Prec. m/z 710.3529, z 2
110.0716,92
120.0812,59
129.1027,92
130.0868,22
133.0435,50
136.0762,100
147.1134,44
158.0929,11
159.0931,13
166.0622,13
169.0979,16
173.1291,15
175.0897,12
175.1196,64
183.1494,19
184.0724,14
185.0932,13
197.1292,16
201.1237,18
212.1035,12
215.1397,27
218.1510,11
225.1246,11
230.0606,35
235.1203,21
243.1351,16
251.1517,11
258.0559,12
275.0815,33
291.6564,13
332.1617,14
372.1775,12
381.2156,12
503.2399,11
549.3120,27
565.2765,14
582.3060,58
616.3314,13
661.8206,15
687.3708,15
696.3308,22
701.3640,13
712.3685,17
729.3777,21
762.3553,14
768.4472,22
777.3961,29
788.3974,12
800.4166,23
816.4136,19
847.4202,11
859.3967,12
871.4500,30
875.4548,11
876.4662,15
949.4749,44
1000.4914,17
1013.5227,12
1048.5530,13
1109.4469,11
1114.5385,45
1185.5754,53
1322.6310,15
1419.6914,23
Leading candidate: PHANEAAFPFYR [strong]
Elemental formula: C67H90N18O17 | Calculated mass: 1418.6731 Da | Intensity explained: 42% | Backbone bonds with an ion: 9 of 11 | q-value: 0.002 | From protein: CCN family member 1 (CCN1, O00622) | Organism: Homo sapiens | Specificity: one end was not made by the enzyme | Residues the ladder does not order: P9-Y11
Annotation:
175.1196  y1 +R
582.3060  y4 +PFY
729.3777  y5 +F
800.4166  y6 +A
871.4500  y7 +A
1000.4914  y8 +E
1114.5385  y9 +N
1185.5754  y10 +A
1322.6310  y11 +H
661.8206  y11^2
235.1203  b2 +PH
158.0929  y1-NH3
565.2765  y4-NH3
1419.6914  p
110.0716  immonium H
120.0812  immonium F
136.0762  immonium Y

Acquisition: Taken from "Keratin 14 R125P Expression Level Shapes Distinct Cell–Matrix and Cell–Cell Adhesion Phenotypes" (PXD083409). Origin (species): Homo sapiens. Experimental condition: material: integrin adhesion complexes from keratinocytes; time: 72 h culture; extract: DTBP-crosslinked integrin adhesion complex isolation, in-gel trypsin digestion. Proteins were cut into peptides with trypsin. Acquisition was done on Q Exactive HF.